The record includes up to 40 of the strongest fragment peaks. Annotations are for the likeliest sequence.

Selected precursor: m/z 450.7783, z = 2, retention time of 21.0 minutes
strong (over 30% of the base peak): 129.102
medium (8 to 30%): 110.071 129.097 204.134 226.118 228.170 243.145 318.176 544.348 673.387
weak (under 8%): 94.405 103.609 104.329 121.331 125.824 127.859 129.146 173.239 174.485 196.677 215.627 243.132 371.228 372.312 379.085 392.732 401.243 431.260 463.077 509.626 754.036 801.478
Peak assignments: 204.13 = y2 +KG; 318.18 = y3 +N; 431.26 = y4 +I; 544.35 = y5 +L; 673.39 = y6 +E; 801.48 = y7 +K; 401.24 = y7(2+); 228.17 = b2 +VK; 392.73 = y7-NH3(2+); 371.23 = internal KEL
Shortlist: {"VKELINKG": 0.99}
Molecular formula: C40H73N11O12; Error: -2.2 ppm; Share of listed intensity explained: 26%; Backbone bonds with an ion: 6 of 7; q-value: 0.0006; Protein match: Hypothetical lipoprotein (Fjoh_3382, A5FEI1); Protein positions: 127-134; Neutral mass: 899.542 Da; Order not shown by the fragments: K7-G8

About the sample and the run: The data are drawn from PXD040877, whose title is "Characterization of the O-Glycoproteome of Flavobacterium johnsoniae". The origin of the sample is Flavobacterium johnsoniae UW101. Experimental condition: strain: UW101; extract: SDS-PAGE gel bands, trypsin digest. Protein digestion was performed with trypsin. Instrument for these spectra: Orbitrap Fusion Lumos.